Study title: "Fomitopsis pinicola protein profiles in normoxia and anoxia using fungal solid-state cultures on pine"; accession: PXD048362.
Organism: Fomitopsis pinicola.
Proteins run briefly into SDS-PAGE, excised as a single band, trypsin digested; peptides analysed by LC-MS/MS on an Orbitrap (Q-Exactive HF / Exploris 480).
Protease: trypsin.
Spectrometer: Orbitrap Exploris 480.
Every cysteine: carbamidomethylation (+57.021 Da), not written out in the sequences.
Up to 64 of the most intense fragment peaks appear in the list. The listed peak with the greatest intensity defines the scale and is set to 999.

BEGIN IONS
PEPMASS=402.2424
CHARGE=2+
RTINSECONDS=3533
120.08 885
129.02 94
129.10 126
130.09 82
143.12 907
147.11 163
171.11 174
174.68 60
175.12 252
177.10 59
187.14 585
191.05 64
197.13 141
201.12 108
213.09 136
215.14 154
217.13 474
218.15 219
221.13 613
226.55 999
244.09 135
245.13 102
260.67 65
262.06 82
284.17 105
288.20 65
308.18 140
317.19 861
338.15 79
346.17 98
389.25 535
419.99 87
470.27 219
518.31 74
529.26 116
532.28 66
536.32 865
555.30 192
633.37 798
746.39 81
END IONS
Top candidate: GLPFTIR
How sure: 99%
PTMs: none
Mass error: +0.2 ppm
Bonds covered: 5 of 6
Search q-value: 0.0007
Residues whose order the peaks leave open: G1-L2
Fragment matches:
120.08	imm(F)
143.12	a2
171.11	b2
175.12	y1
187.14	internal-TI-CO
197.13	internal-TI-H2O
215.14	internal-TI
217.13	internal-PF-CO
245.13	internal-PF
288.20	y2
308.18	y5-H2O(2+)
317.19	y5(2+)
346.17	internal-PFT
389.25	y3
518.31	y4-H2O
536.32	y4
633.37	y5